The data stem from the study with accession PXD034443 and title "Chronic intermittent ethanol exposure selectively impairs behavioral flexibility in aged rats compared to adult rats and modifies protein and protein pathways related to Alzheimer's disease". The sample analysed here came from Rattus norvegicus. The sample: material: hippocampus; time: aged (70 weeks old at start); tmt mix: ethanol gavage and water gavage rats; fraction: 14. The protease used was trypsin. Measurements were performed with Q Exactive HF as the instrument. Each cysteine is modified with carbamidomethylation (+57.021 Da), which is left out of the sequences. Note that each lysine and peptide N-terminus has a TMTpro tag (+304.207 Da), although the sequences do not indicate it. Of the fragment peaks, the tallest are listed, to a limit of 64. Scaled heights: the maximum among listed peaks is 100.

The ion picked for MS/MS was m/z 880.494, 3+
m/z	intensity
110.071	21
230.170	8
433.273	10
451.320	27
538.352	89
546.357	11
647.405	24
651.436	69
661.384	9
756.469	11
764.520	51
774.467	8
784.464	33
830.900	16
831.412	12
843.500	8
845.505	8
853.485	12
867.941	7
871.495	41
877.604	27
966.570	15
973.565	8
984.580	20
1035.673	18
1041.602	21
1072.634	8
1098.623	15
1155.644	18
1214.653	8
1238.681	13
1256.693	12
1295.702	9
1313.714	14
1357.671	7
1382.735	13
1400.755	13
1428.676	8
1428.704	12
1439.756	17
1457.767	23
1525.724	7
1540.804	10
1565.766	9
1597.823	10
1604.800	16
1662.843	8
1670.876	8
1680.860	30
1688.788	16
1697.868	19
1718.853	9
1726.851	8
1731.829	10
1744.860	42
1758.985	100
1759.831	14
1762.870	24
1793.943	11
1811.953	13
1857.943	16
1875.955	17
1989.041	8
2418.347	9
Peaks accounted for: 451.320: y1 | 538.352: y2 | 651.436: y3 | 764.520: y4 | 877.604: y5 | 1035.673: y7 | 433.273: b1 | 546.357: b2 | 647.405: b3 | 784.464: b4 | 871.495: b5 | 984.580: b6 | 1041.602: b7 | 1098.623: b8 | 1155.644: b9 | 1256.693: b10 | 1313.714: b11 | 1400.755: b12 | 1457.767: b13 | 1604.800: b14 | 831.412: b15 2+ | 1762.870: b16 | 1875.955: b17 | 1989.041: b18 | 853.485: b5-H2O | 966.570: b6-H2O | 1238.681: b10-H2O | 1295.702: b11-H2O | 1382.735: b12-H2O | 1439.756: b13-H2O | 1540.804: b14-CH4SO | 1597.823: b15-CH4SO | 1744.860: b16-H2O | 1811.953: b17-CH4SO | 1857.943: b17-H2O | 756.469: a4 | 843.500: a5 | 110.071: immonium H
Candidate: QLTHSLGGGTGSGM(+15.99)GTLLISK (prob. 99%)
Molecular formula: C101[13C]14H197N27[15N]4O36S; Share of listed intensity explained: 69%; Bond coverage: 20 of 20; Specificity: one end was not made by the enzyme; Order not shown by the fragments: none